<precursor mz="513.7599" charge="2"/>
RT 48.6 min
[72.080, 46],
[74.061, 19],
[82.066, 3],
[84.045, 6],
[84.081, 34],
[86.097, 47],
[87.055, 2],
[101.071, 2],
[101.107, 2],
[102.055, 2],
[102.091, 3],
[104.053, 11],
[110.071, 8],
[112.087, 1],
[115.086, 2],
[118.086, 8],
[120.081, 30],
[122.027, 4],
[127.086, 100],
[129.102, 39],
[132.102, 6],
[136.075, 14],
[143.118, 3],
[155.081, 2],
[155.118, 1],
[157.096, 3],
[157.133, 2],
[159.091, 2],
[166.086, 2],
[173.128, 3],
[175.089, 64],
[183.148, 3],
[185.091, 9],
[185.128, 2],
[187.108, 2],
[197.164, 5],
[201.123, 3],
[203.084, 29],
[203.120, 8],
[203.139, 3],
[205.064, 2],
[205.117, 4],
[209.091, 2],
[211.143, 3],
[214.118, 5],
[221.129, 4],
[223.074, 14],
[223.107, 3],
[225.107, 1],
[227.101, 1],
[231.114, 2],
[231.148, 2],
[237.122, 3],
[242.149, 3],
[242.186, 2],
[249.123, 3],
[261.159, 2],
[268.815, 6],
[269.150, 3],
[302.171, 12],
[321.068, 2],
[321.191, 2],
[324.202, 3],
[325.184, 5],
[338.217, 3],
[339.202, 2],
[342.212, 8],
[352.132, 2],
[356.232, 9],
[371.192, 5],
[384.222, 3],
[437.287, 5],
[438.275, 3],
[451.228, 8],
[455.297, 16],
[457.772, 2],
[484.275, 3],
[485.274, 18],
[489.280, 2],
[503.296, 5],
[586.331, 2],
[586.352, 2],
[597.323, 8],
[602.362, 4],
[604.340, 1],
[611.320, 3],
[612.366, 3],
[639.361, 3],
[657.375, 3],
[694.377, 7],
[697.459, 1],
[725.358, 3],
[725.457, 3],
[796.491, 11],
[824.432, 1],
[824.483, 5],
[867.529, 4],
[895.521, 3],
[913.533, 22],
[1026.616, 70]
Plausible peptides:
1. AMVNKIFTC (confident)
Calculated mass: 1025.5038 Da | Precursor error: +1.4 ppm | Source protein: High affinity cationic amino acid transporter 1 (SLC7A1, P30825) | Organism: Homo sapiens
Ion assignments: 72.080 [immonium V]; 74.061 [immonium T]; 84.081 [immonium K-NH3]; 86.097 [immonium L/I]; 87.055 [immonium N]; 101.107 [immonium K]; 104.053 [immonium M]; 120.081 [immonium F]; 122.027 [y1]; 175.089 [a2]; 203.084 [b2]; 205.064 [y2-H2O]; 223.074 [y2]; 342.212 [internal VNK]; 352.132 [y3-H2O]; 455.297 [internal VNKI]; 503.296 [internal NKIF]; 611.320 [y5]; 639.361 [b6-H2O]; 657.375 [b6]; 725.358 [y6]; 824.432 [y7]

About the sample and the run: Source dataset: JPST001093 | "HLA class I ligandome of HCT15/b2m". Organism(s): Homo sapiens. Immunopeptidomics study profiling the HLA class I ligandome (peptides presented by HLA class I) of the colorectal cancer cell line HCT15 carrying beta-2-microglobulin (HCT15/b2m). HLA class I complexes were immunoprecipitated with the W6/32 antibody and the eluted peptides analysed by LC-MS/MS; a single run is deposited. No protease was added before measurement. For these measurements the instrument was Q Exactive.